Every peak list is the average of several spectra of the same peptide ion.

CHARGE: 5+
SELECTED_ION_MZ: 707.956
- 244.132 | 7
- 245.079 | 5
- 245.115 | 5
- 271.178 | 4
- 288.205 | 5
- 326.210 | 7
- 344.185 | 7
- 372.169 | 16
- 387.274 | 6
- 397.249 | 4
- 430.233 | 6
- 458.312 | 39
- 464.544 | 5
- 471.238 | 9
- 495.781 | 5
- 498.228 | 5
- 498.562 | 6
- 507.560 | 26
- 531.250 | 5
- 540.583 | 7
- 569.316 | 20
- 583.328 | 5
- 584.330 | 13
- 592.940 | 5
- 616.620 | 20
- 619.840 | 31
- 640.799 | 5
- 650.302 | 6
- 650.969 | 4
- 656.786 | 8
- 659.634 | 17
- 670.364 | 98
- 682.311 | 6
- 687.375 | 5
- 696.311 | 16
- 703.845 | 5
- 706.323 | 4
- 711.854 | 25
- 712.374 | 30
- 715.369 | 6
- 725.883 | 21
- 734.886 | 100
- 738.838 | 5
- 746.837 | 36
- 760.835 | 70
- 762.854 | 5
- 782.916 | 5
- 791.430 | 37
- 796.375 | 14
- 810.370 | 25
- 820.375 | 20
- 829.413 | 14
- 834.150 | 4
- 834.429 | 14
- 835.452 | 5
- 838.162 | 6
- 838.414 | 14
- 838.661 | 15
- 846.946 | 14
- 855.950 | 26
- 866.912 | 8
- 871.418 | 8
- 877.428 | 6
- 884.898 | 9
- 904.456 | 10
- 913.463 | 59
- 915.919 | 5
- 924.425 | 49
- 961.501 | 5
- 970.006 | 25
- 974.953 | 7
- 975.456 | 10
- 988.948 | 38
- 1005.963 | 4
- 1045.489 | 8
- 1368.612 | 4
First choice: AHYVLM[Oxidation]NVEAPQEVIDELETTFRFNDAVIR
Certainty: uncertain, 55%
Runners-up: AHYVLMNVEAP[Oxidation]QEVIDELETTFRFNDAVIR - uncertain, 45%
Protein: Small ribosomal subunit protein bS6 (rpsF, P02358) | Species: Escherichia coli
Explained peaks for the first candidate:
y12++: 734.886
y11++: 670.364
y4+: 458.312
y13++: 791.430
y10++: 619.840
y16++: 970.006
y12-H2O++: 725.883
y9++: 569.316
b3+: 372.169
b4+: 471.238
int(LET): 344.185
y3+: 387.274
y2+: 288.205
y16-NH3++: 961.501
int(DE): 245.079
y8++: 495.781
y13-NH3++: 782.916
y2-NH3+: 271.178

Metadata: Material from Escherichia coli was analysed. Fragmentation: HCD.